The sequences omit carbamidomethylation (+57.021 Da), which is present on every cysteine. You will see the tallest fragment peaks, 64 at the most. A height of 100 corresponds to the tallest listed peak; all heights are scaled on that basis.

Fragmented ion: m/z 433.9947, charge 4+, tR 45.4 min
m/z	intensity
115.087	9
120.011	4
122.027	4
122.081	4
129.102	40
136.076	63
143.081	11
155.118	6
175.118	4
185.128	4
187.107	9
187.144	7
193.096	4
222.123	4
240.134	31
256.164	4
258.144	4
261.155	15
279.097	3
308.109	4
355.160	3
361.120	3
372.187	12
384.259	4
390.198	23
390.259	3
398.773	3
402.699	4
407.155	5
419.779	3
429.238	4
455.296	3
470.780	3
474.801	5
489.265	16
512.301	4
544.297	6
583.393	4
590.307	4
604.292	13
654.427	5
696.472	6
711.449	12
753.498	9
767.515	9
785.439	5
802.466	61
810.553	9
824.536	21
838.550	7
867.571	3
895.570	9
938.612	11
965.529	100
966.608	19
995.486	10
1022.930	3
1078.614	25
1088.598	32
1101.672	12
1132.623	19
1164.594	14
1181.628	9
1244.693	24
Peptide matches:
1. AALKKALAAAGYDVEKN | 99%
Modified residues: none
Molecular formula: C77H129N21O24
Monoisotopic mass: 1731.9519 Da
Mass error: -1.3 ppm
Share of listed intensity explained: 35%
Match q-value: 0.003
Observed mass: 1731.950 Da
Peaks accounted for: 136.08 (immonium Y), 1244.69 (b13), 390.20 (y3), 966.61 (b11), 489.27 (y4), 261.16 (y2), 604.29 (y5), 372.19 (y3-H2O), 143.08 (b2), 938.61 (a11), 115.09 (a2), 767.52 (b8), 810.55 (a9), 838.55 (b9), 696.47 (b7), 474.80 (b11-H2O^2), 407.16 (internal-AGYD), 256.16 (b3), 583.39 (b6), 384.26 (b4), 455.30 (b10^2), 419.78 (b9^2)

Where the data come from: The sample is from Homo sapiens. Conditions of this sample: strain: Jurkat; material: cells; health: T-cell acute lymphoblastic leukemia; treatment: lysis with sodium deoxycholate; dose: 0.25% (w/v); extract: HLA class I immunoprecipitation (W6/32); fraction: pooled odd fractions. Enzyme: none (no digestion step). Spectrometer: Orbitrap Fusion Lumos.